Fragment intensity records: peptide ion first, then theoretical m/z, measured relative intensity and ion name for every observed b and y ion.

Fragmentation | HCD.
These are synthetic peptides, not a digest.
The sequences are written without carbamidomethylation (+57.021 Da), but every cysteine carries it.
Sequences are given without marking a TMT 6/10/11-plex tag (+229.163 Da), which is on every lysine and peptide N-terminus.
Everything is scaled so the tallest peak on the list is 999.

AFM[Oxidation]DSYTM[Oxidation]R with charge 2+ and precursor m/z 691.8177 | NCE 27
175.1190: 250 = y1
301.2073: 250 = b1
673.2974: 999 = y5
710.3381: 749 = b4

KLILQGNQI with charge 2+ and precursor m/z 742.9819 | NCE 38
132.1019: 50 = y1
260.1605: 150 = y2
374.2034: 33 = y3
463.8438: 999 = b4^2
527.8730: 882 = b5^2
556.3838: 533 = b6^2
559.2834: 17 = y5
587.4281: 433 = b1
613.4053: 799 = b7^2
677.4346: 283 = b8^2
700.5121: 383 = b2
813.5963: 400 = b3
926.6803: 250 = b4
1054.7389: 150 = b5
1111.7604: 67 = b6
1225.8032: 100 = b7

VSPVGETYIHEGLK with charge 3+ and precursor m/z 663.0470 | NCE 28
329.2386: 70 = b1
376.2757: 240 = y1
406.7450: 999 = y5^2
416.2707: 70 = b2
463.2870: 180 = y6^2
489.3598: 110 = y2
544.8187: 80 = y7^2
546.3813: 879 = y3
595.3425: 190 = y8^2
612.3918: 90 = b4
656.8586: 709 = b10^2
669.4133: 40 = b5
675.4238: 749 = y4
688.3746: 30 = y10^2
721.3799: 729 = b11^2
749.8906: 170 = b12^2
786.4352: 70 = y12^2
798.4559: 170 = b6
806.4326: 130 = b13^2
812.4828: 609 = y5
829.9512: 90 = y13^2
899.5035: 170 = b7
925.5668: 70 = y6
1062.5669: 250 = b8
1175.6510: 350 = b9

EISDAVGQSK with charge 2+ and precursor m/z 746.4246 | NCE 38
359.2128: 949 = b1
376.2757: 330 = y1
463.3078: 360 = y2
472.2969: 340 = b2
559.3289: 90 = b3
591.3663: 110 = y3
648.3878: 659 = y4
674.3558: 999 = b4
745.3929: 440 = b5
818.4933: 480 = y6
844.4614: 250 = b6
901.4828: 130 = b7
933.5203: 90 = y7
1020.5523: 250 = y8
1029.5414: 110 = b8
1116.5735: 70 = b9
1133.6364: 170 = y9

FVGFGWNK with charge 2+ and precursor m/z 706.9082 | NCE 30
376.2757: 420 = y1
377.2386: 999 = b1
476.3070: 749 = b2
490.3187: 370 = y2
518.7925: 20 = y7^2
533.3285: 340 = b3
676.3979: 220 = y3
680.3969: 350 = b4
733.4194: 569 = y4
737.4184: 230 = b5
880.4879: 270 = y5
923.4977: 160 = b6
937.5093: 999 = y6
1036.5778: 719 = y7

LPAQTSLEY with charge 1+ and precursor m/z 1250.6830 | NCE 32
311.1237: 10 = y2
343.2543: 999 = b1
440.3070: 100 = b2
511.3441: 260 = b3
612.2875: 10 = y5
639.4027: 500 = b4
740.4504: 320 = b5
827.4824: 440 = b6
908.4360: 370 = y8
940.5665: 330 = b7
1069.6091: 500 = b8

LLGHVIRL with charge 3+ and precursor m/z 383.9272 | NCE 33
288.2030: 240 = y2
319.2108: 150 = y5^2
325.7130: 180 = b4^2
343.2543: 360 = b1
347.7216: 50 = y6^2
375.2472: 30 = b5^2
401.2871: 430 = y3
404.2636: 20 = y7^2
456.3383: 240 = b2
500.3555: 649 = y4
513.3598: 999 = b3
637.4144: 40 = y5
650.4187: 90 = b4
694.4359: 60 = y6
807.5200: 20 = y7

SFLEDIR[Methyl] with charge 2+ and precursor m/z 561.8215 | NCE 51
189.1346: 999 = y1
302.2187: 979 = y2
317.2022: 380 = b1
417.2456: 20 = y3
464.2707: 310 = b2
577.3547: 100 = b3
706.3973: 60 = b4
821.4243: 50 = b5

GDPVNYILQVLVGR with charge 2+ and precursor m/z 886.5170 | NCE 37
175.1190: 170 = y1
232.1404: 50 = y2
287.1917: 80 = b1
331.2088: 40 = y3
402.2186: 999 = b2
444.2929: 50 = y4
499.2714: 30 = b3
543.3613: 40 = y5
598.3398: 70 = b4
671.4199: 50 = y6
712.3827: 150 = b5
784.5040: 90 = y7
875.4460: 190 = b6
897.5880: 80 = y8
988.5301: 150 = b7
1060.6514: 80 = y9
1101.6141: 90 = b8
1174.6942: 70 = y10
1229.6727: 90 = b9
1328.7412: 40 = b10
1370.8154: 839 = y12
1441.8252: 20 = b11
1485.8424: 30 = y13

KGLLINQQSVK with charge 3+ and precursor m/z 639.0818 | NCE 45
294.2177: 50 = b1^2
322.7284: 340 = b2^2
376.2757: 669 = y1
379.2704: 999 = b3^2
435.8125: 609 = b4^2
475.3441: 250 = y2
492.3545: 140 = b5^2
549.3760: 190 = b6^2
562.3762: 410 = y3
587.4281: 150 = b1
613.4053: 70 = b7^2
644.4496: 200 = b2
677.4346: 20 = b8^2
690.4348: 130 = y4
757.5336: 290 = b3
818.4933: 40 = y5
870.6177: 200 = b4
932.5363: 60 = y6
983.7018: 50 = b5
1045.6204: 10 = y7
1097.7446: 80 = b6
1225.8032: 20 = b7

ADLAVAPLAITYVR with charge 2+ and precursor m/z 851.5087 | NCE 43
175.1190: 350 = y1
274.1874: 60 = y2
301.2073: 180 = b1
416.2343: 999 = b2
437.2507: 60 = y3
529.3184: 320 = b3
538.2984: 50 = y4
600.3555: 549 = b4
651.3824: 20 = y5
699.4238: 300 = b5
722.4196: 30 = y6
770.4610: 360 = b6
835.5036: 10 = y7
867.5137: 10 = b7
932.5564: 100 = y8
980.5978: 40 = b8
1003.5935: 80 = y9
1051.6349: 30 = b9
1102.6619: 60 = y10
1173.6990: 60 = y11
1286.7831: 100 = y12
1401.8101: 30 = y13

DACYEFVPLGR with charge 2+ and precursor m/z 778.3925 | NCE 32
175.1190: 649 = y1
232.1404: 160 = y2
345.1971: 889 = b1
416.2343: 340 = b2
442.2773: 999 = y4
541.3456: 150 = y5
576.2649: 320 = b3
688.4141: 350 = y6
739.3282: 180 = b4
817.4567: 120 = y7
868.3708: 519 = b5
980.5200: 110 = y8
1015.4393: 500 = b6
1114.5077: 490 = b7
1140.5507: 120 = y9
1211.5878: 270 = y10
1324.6445: 20 = b9
1381.6660: 30 = b10